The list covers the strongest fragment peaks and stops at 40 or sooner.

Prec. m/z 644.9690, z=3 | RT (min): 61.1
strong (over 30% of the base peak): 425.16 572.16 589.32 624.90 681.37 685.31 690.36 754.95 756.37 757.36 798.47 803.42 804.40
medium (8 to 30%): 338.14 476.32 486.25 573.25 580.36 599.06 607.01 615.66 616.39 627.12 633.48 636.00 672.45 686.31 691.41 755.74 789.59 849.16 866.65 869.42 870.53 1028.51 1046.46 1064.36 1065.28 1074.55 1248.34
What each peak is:
* 338.14 = y2+
* 425.16 = y3+
* 572.16 = y4+
* 573.25 = y4+ iso1
* 580.36 = b12-H2O++
* 589.32 = b12++
* 615.66 = b13-H2O++
* 624.90 = b13++
* 672.45 = b14-H2O++
* 681.37 = b14++
* 685.31 = y5+
* 754.95 = b15++
* 756.37 = y6+
* 757.36 = y6+ iso1
* 789.59 = b16-H2O++
* 798.47 = b16++
* 849.16 = b9+
* 866.65 = y16++
* 869.42 = y7+
* 1064.36 = b11+
* 1065.28 = b11+ iso1
* 1248.34 = b13+
Candidates, best first:
- SNSDTGSAESQIALFSYR [99%]
Molecular formula: C81H125N23O32
Monoisotopic mass: 1931.8861 Da
Mass error: -0.5 ppm
Backbone bonds with an ion: 8 of 17
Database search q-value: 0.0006
Residues whose order the peaks leave open: S1-N2, S3-E9, S10-Q11, Y17-R18

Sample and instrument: The protease here was trypsin. Acquired on LTQ Orbitrap Velos with CID. Fragment tolerance: 0.5 m/z.